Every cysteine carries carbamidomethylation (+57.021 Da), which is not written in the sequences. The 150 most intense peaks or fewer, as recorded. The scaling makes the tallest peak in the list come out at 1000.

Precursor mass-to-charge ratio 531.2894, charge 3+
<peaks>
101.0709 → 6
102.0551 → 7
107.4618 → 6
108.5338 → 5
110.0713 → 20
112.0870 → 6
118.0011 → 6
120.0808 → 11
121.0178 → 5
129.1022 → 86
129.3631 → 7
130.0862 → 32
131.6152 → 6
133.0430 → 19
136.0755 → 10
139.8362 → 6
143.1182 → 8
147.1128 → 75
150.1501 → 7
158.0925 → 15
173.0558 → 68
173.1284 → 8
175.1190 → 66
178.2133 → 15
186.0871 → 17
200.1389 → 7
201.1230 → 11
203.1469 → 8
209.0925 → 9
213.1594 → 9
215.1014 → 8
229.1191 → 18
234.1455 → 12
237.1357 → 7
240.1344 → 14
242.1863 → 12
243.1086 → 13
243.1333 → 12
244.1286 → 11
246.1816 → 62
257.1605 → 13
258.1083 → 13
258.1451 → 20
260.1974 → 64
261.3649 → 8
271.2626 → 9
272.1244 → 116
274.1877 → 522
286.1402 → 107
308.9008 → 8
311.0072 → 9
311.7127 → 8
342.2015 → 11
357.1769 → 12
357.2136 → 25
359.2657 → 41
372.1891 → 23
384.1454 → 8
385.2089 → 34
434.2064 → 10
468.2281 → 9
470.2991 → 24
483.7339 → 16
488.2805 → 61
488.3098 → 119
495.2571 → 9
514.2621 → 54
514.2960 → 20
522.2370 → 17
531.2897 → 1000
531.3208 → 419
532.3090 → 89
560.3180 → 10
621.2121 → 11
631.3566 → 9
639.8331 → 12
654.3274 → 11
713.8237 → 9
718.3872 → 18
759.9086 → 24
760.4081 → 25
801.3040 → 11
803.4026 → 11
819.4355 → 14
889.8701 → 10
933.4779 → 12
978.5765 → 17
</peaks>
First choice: none found
Observed mass: 1590.846 Da

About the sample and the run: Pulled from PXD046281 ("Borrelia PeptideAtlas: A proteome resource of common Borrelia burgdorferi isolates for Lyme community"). Taxon: Borreliella burgdorferi. Sample details: run type: fraction series; strain: B31-5A4; extract: total proteome, high pH reversed-phase fractionation; fraction: fraction 2.